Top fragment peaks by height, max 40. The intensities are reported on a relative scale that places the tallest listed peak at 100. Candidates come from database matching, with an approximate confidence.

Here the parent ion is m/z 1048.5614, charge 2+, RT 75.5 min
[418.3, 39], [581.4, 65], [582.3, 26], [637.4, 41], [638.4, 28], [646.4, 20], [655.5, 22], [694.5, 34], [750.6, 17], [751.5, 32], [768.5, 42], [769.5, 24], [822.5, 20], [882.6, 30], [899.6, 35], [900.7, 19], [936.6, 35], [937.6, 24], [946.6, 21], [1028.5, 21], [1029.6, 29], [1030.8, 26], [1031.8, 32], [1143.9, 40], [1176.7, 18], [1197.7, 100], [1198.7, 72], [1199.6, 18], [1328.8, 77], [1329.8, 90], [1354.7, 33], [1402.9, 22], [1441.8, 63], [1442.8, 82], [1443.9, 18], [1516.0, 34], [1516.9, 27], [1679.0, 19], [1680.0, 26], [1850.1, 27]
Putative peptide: NVNLTILMFNNQIYGLTK, probability 90%
Elemental formula: C95H154N24O27S
Monoisotopic mass: 2095.1136 Da
Bonds covered: 8 of 17
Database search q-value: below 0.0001
Observed mass: 2095.108 Da
Peaks accounted for: 418.3 y4 | 581.4 y5 | 694.5 y6 | 822.5 y7 | 936.6 y8 | 1197.7 y10 | 1328.8 y11 | 1441.8 y12 | 655.5 b6 | 768.5 b7 | 899.6 b8 | 1402.9 b12 | 1516.0 b13 | 1679.0 b14 | 637.4 b6-H2O | 750.6 b7-H2O | 751.5 b7-NH3 | 882.6 b8-NH3 | 1028.5 b9-H2O | 1029.6 b9-NH3 | 582.3 y5 isotope | 769.5 b7 isotope | 900.7 b8 isotope | 937.6 y8 isotope | 1198.7 y10 isotope | 1516.9 b13 isotope

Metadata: Biological source: Cutibacterium granulosum DSM 20700. Proteolysis: trypsin. Fragmentation by CID; spectra measured on Orbitrap Fusion Lumos. Low-resolution MS/MS; allow 0.5 m/z on fragment masses.